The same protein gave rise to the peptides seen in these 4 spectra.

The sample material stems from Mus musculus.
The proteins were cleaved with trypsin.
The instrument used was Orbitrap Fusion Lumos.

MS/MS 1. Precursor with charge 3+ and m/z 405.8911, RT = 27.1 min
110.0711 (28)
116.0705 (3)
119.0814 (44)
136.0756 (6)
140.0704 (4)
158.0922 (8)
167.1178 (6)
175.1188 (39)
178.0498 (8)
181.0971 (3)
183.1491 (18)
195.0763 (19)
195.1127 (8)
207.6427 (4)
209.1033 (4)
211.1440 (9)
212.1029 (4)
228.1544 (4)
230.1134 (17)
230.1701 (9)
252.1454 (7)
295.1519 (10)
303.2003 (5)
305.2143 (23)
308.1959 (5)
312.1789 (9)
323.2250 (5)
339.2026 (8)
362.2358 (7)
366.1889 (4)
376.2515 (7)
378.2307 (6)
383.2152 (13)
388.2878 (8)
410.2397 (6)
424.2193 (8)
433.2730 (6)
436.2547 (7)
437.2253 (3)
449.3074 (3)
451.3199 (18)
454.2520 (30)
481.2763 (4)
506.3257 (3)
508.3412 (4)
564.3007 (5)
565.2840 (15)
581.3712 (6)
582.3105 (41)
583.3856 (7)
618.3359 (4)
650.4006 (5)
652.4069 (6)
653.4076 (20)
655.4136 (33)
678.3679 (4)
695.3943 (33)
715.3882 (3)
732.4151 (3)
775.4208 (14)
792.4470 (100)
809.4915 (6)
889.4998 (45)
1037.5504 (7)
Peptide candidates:
  TQPPPLQAAHR (confidence 0.99)
Marked peaks:
| m/z | ion |
|---|---|
| 110.0711 | immonium H |
| 158.0922 | y1-NH3+ |
| 167.1178 | internal PP-CO |
| 175.1188 | y1+ |
| 183.1491 | internal PL-CO |
| 195.1127 | internal PP |
| 209.1033 | internal AH |
| 211.1440 | internal PL |
| 212.1029 | b2-H2O+ |
| 230.1134 | b2+ |
| 295.1519 | y2-NH3+ |
| 308.1959 | internal PPL |
| 312.1789 | y2+ |
| 339.2026 | internal PLQ |
| 366.1889 | y3-NH3+ |
| 383.2152 | y3+ |
| 410.2397 | internal PLQA |
| 424.2193 | b4+ |
| 436.2547 | internal PPLQ |
| 437.2253 | y4-NH3+ |
| 454.2520 | y4+ |
| 481.2763 | internal PLQAA |
| 565.2840 | y5-NH3+ |
| 582.3105 | y5+ |
| 618.3359 | internal PLQAAH |
| 678.3679 | y6-NH3+ |
| 695.3943 | y6+ |
| 775.4208 | y7-NH3+ |
| 792.4470 | y7+ |
| 889.4998 | y8+ |

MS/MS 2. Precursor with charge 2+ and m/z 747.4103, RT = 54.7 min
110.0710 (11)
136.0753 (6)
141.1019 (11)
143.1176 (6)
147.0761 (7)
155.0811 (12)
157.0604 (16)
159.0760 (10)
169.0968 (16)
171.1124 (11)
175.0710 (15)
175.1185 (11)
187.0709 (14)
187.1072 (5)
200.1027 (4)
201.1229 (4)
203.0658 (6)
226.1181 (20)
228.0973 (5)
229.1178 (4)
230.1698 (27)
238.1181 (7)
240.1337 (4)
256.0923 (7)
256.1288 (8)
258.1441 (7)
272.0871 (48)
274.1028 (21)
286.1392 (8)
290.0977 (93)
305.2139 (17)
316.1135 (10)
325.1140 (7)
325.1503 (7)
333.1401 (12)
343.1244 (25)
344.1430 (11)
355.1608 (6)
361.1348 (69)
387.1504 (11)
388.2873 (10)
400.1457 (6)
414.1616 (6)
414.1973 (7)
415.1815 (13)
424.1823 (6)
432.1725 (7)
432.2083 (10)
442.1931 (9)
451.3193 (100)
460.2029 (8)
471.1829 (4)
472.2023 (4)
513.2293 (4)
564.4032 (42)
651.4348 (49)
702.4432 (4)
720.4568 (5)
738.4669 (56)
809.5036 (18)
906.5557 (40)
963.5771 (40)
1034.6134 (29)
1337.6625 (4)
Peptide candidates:
  SSDAVAGPASSLK[TMTpro] (confidence 0.99)
Marked peaks:
| m/z | ion |
|---|---|
| 141.1019 | internal PA-CO |
| 143.1176 | internal AV-CO |
| 147.0761 | a2+ |
| 155.0811 | internal GP |
| 157.0604 | b2-H2O+ |
| 159.0760 | internal AS |
| 169.0968 | internal PA |
| 171.1124 | internal AV |
| 175.0710 | b2+ |
| 187.0709 | internal DA |
| 201.1229 | internal SL |
| 203.0658 | internal SD |
| 226.1181 | internal AGP |
| 238.1181 | internal PAS-H2O |
| 256.0923 | internal SDA-H2O |
| 256.1288 | internal PAS |
| 272.0871 | b3-H2O+ |
| 274.1028 | internal SDA |
| 286.1392 | internal DAV |
| 290.0977 | b3+ |
| 305.2139 | whole tag |
| 333.1401 | a4+ |
| 343.1244 | b4-H2O+ |
| 361.1348 | b4+ |
| 432.2083 | a5+ |
| 442.1931 | b5-H2O+ |
| 451.3193 | y1+ |
| 460.2029 | b5+ |
| 513.2293 | b6-H2O+ |
| 564.4032 | y2+ |
| 651.4348 | y3+ |
| 720.4568 | y4-H2O+ |
| 738.4669 | y4+ |
| 809.5036 | y5+ |
| 906.5557 | y6+ |
| 963.5771 | y7+ |
| 1034.6134 | y8+ |

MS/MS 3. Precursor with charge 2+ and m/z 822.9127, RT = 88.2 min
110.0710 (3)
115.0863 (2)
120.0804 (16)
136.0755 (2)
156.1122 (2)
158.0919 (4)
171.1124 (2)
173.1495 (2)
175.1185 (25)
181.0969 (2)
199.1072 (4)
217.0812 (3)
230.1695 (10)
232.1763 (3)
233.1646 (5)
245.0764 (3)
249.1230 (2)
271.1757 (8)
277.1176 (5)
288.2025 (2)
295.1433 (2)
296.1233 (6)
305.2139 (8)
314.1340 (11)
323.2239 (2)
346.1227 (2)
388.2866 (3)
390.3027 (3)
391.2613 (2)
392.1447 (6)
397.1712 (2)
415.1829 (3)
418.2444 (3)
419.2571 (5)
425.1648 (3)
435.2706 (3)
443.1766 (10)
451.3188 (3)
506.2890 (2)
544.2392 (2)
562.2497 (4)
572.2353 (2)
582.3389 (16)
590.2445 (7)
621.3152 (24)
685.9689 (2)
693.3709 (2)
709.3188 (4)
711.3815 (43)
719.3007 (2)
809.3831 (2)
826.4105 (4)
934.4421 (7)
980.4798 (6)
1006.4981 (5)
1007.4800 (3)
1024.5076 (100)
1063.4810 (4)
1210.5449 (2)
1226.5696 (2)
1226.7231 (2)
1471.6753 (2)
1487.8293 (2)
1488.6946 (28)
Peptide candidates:
  [TMTpro]-NSDPTDEFFLR (confidence 0.99)
Marked peaks:
| m/z | ion |
|---|---|
| 120.0804 | immonium F |
| 158.0919 | y1-NH3+ |
| 171.1124 | internal PT-CO |
| 175.1185 | y1+ |
| 181.0969 | internal PT-H2O |
| 199.1072 | internal PT |
| 217.0812 | internal TD |
| 245.0764 | internal DE |
| 249.1230 | internal EF-CO |
| 271.1757 | y2-NH3+ |
| 277.1176 | internal EF |
| 288.2025 | y2+ |
| 295.1433 | internal FF |
| 296.1233 | internal DPT-H2O |
| 305.2139 | whole tag |
| 314.1340 | internal DPT |
| 346.1227 | internal TDE |
| 391.2613 | a1+ |
| 392.1447 | internal DEF |
| 418.2444 | y3-NH3+ |
| 419.2571 | b1+ |
| 435.2706 | y3+ |
| 443.1766 | internal PTDE |
| 506.2890 | b2+ |
| 582.3389 | y4+ |
| 590.2445 | internal PTDEF |
| 621.3152 | b3+ |
| 693.3709 | y5-H2O+ |
| 711.3815 | y5+ |
| 809.3831 | y6-NH3+ |
| 826.4105 | y6+ |
| 934.4421 | b6+ |
| 1006.4981 | y8-H2O+ |
| 1007.4800 | y8-NH3+ |
| 1024.5076 | y8+ |
| 1063.4810 | b7+ |
| 1210.5449 | b8+ |
| 1226.5696 | y10+ |

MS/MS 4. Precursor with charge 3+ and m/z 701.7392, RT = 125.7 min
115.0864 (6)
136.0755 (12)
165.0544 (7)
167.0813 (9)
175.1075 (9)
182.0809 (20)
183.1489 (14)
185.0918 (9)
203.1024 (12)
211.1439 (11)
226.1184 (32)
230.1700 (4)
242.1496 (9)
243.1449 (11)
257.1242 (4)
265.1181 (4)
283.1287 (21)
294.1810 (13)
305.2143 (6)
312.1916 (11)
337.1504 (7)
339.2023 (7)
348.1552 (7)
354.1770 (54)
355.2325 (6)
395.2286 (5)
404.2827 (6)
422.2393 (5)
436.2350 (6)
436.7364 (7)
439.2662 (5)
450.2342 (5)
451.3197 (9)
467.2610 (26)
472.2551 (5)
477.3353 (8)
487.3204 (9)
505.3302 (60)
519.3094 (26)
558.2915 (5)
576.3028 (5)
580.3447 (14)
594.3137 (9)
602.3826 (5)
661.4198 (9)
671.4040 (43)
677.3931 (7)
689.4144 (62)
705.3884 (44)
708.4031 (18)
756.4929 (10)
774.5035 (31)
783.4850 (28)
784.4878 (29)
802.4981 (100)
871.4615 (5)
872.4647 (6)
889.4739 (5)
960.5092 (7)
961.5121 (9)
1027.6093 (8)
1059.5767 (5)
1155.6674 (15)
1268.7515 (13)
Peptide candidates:
  [TMTpro]-SLPSLPQQLIQPLTTY (confidence 0.99)
Marked peaks:
| m/z | ion |
|---|---|
| 136.0755 | immonium Y |
| 167.0813 | internal PS-H2O |
| 175.1075 | internal TT-CO |
| 182.0809 | y1+ |
| 183.1489 | internal LP-CO |
| 185.0918 | internal PS |
| 203.1024 | internal TT |
| 211.1439 | internal LP |
| 226.1184 | internal PQ |
| 242.1496 | internal QL |
| 257.1242 | internal QQ |
| 265.1181 | y2-H2O+ |
| 283.1287 | y2+ |
| 294.1810 | internal PLT-H2O |
| 305.2143 | whole tag |
| 312.1916 | internal PLT |
| 339.2023 | internal LPQ |
| 354.1770 | internal PQQ |
| 355.2325 | internal QLI |
| 395.2286 | internal PSLP |
| 467.2610 | internal LPQQ |
| 477.3353 | a2+ |
| 487.3204 | b2-H2O+ |
| 505.3302 | b2+ |
| 576.3028 | y5-H2O+ |
| 580.3447 | internal PQQLI |
| 594.3137 | y5+ |
| 602.3826 | b3+ |
| 661.4198 | a4+ |
| 671.4040 | b4-H2O+ |
| 689.4144 | b4+ |
| 708.4031 | internal PQQLIQ |
| 774.5035 | a5+ |
| 784.4878 | b5-H2O+ |
| 802.4981 | b5+ |
| 1027.6093 | b7+ |
| 1059.5767 | y9-NH3+ |
| 1155.6674 | b8+ |
| 1268.7515 | b9+ |

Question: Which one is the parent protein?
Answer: Collagen alpha-3(VI) chain (Col6a3, E9PWQ3).